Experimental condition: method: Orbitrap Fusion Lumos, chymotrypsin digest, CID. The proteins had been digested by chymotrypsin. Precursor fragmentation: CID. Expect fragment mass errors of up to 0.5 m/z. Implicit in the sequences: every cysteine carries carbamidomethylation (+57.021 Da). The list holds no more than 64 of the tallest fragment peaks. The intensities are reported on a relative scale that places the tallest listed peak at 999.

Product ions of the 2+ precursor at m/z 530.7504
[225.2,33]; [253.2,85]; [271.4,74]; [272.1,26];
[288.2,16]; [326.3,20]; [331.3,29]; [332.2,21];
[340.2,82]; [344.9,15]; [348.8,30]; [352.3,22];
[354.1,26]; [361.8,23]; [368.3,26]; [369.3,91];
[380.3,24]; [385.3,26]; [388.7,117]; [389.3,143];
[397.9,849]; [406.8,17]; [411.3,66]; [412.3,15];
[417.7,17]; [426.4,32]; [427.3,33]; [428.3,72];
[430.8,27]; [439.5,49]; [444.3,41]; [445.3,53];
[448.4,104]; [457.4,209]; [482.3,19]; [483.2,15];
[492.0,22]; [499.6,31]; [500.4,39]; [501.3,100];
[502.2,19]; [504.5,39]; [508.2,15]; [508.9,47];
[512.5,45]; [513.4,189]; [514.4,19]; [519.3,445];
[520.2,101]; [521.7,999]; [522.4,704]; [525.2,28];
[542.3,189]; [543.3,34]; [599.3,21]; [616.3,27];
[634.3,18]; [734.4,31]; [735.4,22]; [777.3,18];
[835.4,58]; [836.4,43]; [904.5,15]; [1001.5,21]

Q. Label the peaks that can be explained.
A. y4 (519.3), b3 +RNR (427.3), b4 +D (542.3), b5 2+ +H (340.2), b6 2+ +D (397.9), b7 2+ +T (448.4), y4-H2O (501.3), y5-H2O (616.3), b2-H2O (253.2), b4-NH3 (525.2), b6-H2O 2+ (388.7), parent-H2O 2+ (521.7), y4-H2O 13C (502.2), y4 13C (520.2), b4 13C (543.3)

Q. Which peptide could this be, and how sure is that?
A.
1) RNRDHDTF	99%

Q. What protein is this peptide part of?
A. Vesicular integral-membrane protein VIP36 (LMAN2, Q12907), residues 207 to 214.